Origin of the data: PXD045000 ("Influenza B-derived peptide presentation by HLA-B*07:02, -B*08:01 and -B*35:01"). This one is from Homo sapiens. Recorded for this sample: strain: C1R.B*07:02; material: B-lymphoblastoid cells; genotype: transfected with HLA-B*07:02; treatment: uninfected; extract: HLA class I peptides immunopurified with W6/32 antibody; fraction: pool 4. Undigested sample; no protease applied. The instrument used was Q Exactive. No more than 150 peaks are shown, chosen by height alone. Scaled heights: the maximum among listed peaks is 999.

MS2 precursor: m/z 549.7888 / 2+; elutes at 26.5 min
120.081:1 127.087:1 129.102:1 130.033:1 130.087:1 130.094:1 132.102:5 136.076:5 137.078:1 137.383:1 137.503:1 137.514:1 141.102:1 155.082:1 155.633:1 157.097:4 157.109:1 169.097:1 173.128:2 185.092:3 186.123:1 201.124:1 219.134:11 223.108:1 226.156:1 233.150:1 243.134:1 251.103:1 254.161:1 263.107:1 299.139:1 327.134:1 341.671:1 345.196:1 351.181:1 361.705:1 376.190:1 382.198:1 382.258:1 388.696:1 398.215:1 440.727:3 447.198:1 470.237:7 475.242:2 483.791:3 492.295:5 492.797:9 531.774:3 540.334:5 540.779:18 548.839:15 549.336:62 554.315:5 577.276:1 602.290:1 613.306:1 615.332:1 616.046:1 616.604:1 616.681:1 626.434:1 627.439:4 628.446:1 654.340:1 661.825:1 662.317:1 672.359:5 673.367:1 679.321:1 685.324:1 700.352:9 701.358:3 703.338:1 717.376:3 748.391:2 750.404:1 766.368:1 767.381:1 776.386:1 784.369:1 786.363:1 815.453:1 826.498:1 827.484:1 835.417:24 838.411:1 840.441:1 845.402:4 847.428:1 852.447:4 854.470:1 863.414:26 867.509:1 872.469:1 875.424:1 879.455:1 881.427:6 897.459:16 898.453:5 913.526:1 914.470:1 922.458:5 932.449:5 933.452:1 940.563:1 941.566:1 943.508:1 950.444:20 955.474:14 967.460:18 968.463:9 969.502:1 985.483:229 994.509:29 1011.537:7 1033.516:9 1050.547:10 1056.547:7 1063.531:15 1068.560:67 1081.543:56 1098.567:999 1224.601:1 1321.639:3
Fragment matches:
132.102: y1
219.134: y2
382.198: y3
351.181: y5^2+
914.470: y7
1011.537: y8
185.092: b2
398.215: b4
554.315: b5
717.376: b6
440.727: b7^2+
967.460: b8
201.124: y2-H2O
840.441: y6-NH3
897.459: y7-NH3
994.509: y8-NH3
700.352: b6-NH3
863.414: b7-NH3
950.444: b8-NH3
475.242: b8-H2O^2+
157.097: a2
540.779: precursor-H2O^2+
1098.567: precursor
136.076: immonium Y
137.078: immonium Y iso1
701.358: b6-NH3 iso1
968.463: b8 iso1
Ranking:
1. SPGRRYYSL (prob. 90%)
Modified residues: none
Elemental formula: C49H75N15O14
Calculated mass: 1097.5618 Da
Protein: Dihydrolipoyllysine-residue acetyltransferase component of pyruvate dehydrogenase complex, mitochondrial (DLAT, P10515)
Species: Homo sapiens
Residues the ladder does not order: G3-R4